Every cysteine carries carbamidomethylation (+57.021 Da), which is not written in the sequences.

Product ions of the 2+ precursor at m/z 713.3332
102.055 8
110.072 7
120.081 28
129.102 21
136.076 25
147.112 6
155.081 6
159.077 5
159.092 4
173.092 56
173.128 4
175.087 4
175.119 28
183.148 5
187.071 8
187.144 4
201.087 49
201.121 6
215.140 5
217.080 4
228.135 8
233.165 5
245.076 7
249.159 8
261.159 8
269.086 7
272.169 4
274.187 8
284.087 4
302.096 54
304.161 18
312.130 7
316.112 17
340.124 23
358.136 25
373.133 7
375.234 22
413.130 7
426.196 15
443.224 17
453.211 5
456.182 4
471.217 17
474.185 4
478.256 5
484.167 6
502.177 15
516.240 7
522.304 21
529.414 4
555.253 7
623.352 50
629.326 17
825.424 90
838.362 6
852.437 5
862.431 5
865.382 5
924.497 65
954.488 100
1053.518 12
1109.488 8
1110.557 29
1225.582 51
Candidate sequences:
1) AEDGEVW[Oxidation]TFTVR, probable
Modifications: oxidation on W7; Elemental formula: C63H92N16O22; Intensity explained: 59%; Measured neutral mass: 1424.652 Da; Stretches of unproven order: A1-E2
Ions assigned: 825.42 y6 | 924.50 y7 | 173.09 a2 | 302.10 int EDG | 1225.58 y10 | 623.35 y5 | 201.09 b2 | 1110.56 y9 | 175.12 y1 | 120.08 imm(F) | 375.23 y3 | 522.30 y4 | 316.11 b3 | 502.18 b5 | 102.06 imm(E) | 187.07 int GE | 274.19 y2 | 373.13 b4 | 245.08 int ED | 484.17 b5-H2O | 201.12 int TV | 159.08 int GE-CO | 173.13 int TV-CO | 159.09 imm(W) | 284.09 int EDG-H2O | 474.19 a5 | 217.08 int ED-CO

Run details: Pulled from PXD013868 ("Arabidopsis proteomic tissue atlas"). Sample origin: Arabidopsis thaliana. Peptides were generated by digestion with trypsin. Acquired on Q Exactive HF with HCD.